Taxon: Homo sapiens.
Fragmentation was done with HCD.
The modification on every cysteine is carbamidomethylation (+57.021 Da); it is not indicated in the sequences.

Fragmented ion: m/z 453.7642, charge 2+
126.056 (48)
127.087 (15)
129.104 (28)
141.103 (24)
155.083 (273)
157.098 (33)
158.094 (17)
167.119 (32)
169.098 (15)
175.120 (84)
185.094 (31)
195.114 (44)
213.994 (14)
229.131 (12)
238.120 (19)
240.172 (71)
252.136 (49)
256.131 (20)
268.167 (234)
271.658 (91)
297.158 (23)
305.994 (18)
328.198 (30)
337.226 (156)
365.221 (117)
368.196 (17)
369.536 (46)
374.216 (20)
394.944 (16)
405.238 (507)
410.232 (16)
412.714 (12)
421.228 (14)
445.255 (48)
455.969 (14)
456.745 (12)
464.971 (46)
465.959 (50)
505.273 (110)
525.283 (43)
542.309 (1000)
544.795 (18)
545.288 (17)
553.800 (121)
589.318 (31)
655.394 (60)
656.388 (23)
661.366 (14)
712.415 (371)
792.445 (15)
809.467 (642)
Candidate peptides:
#1 PPGLPAQAR	99%
Molecular formula: C40H67N13O11
Precursor mass error: +6.1 ppm
Matched intensity: 83%
Residues whose order the peaks leave open: none
Fragment assignments:
m/z 127.087: internal PG-28
m/z 141.103: internal PA-28
m/z 155.083: internal PG
m/z 158.094: y1-17
m/z 167.119: a2
m/z 169.098: internal PA
m/z 175.120: y1
m/z 195.114: b2
m/z 229.131: y2-17
m/z 252.136: b3
m/z 268.167: internal PGL
m/z 271.658: y5^2+
m/z 297.158: internal PAQ
m/z 328.198: y6^2+
m/z 337.226: a4
m/z 365.221: b4
m/z 368.196: internal PAQA
m/z 374.216: y3
m/z 405.238: y8^2+
m/z 445.255: y4
m/z 525.283: y5-17
m/z 542.309: y5
m/z 655.394: y6
m/z 661.366: b7
m/z 712.415: y7
m/z 792.445: y8-17
m/z 809.467: y8